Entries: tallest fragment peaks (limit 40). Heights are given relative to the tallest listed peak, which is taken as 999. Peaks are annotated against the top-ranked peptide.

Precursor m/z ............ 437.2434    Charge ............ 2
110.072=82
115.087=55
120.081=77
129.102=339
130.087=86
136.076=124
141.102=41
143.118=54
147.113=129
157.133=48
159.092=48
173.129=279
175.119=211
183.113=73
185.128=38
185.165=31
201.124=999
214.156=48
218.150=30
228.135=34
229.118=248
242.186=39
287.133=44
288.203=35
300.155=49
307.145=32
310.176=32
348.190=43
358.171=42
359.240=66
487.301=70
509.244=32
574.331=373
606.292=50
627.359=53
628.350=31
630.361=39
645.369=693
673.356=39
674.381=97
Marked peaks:
y1+	175.119
y2+	288.203
y3+	359.240
y4+	487.301
y5+	574.331
y6+	645.369
b2+	229.118
b3+	300.155
y6-H2O+	627.359
a2+	201.124
internal LA-CO	157.133
internal LA	185.128
internal ASQ	287.133
internal ASQA	358.171
ID: DLASQAIR [0.99]
Modified residues: none; Cleavages seen: 6 of 7; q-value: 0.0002; Protein match: 3-hydroxyacyl-CoA dehydrogenase type-2 (GEV33_007265, A0A8J6LCI3); Location: 180-187; Residues whose order the peaks leave open: D1-L2

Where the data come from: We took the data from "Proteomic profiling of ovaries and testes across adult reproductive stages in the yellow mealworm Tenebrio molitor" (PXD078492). Species: Tenebrio molitor. Conditions of this sample: material: ovary; time: 1 days post-eclosion. Enzyme used for proteolysis: trypsin. Acquired on Q Exactive HF with HCD.